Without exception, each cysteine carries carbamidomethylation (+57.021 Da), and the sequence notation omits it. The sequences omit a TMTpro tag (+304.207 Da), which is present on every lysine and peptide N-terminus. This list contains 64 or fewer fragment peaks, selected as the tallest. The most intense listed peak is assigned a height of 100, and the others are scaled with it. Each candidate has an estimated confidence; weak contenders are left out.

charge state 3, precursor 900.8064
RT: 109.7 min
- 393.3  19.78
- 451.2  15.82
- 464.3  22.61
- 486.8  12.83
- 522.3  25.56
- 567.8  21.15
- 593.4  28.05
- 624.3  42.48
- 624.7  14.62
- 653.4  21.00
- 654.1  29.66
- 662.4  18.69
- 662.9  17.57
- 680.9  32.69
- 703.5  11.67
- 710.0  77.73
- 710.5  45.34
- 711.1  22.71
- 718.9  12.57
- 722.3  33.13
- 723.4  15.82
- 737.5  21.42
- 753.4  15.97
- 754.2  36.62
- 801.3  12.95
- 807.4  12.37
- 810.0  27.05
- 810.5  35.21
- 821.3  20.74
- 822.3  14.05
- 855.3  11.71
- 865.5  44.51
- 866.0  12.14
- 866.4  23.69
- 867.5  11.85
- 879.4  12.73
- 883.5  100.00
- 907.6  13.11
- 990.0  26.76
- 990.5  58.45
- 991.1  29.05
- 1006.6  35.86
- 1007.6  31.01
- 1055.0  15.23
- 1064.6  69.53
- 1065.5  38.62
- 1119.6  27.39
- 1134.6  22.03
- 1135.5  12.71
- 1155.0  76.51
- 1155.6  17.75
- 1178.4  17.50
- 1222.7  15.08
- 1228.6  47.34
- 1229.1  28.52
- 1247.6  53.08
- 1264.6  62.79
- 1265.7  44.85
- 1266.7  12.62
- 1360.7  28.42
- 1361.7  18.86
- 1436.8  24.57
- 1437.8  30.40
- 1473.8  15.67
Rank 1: LDLGGFVSETISLDQVEEAFAR [very strong]
PTMs: only the fixed ones; Mass error: -0.2 ppm; Intensity explained: 46%; Backbone bonds with an ion: 12 of 21; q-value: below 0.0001; Source protein: Formaldehyde dehydrogenase MscR, NAD/mycothiol-dependent / S-nitrosomycothiol reductase MscR (KY5_1139, A0A291Q3T2); Location: 327-348; Taxon: Streptomyces formicae
Fragment annotation: 393.3 y(3), 464.3 y(4), 593.4 y(5), 703.5 b(4), 710.0 b(11)-H2O^2, 718.9 b(11)^2, 722.3 y(6), 723.4 y(6)+i, 753.4 b(12)-H2O^2, 810.0 b(13)-H2O^2, 821.3 y(7), 822.3 y(7)+i, 907.6 b(6), 990.5 b(16)^2, 1006.6 b(7), 1064.6 y(9), 1065.5 y(9)+i, 1155.0 b(19)^2, 1222.7 b(9), 1228.6 b(20)^2, 1264.6 y(11), 1265.7 y(11)+i, 1360.7 y(12)-NH3, 1361.7 y(12)-NH3+i, 1436.8 b(11)

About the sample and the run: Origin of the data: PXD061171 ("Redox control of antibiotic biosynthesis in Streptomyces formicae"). Organism(s): Streptomyces formicae. Sample conditions: material: whole-cell biomass; medium: SFM agar; time: 5 days growth. Digestion: trypsin. Peptides were fragmented with CID and the spectra were recorded on Orbitrap Eclipse. Fragment tolerance: 0.5 m/z.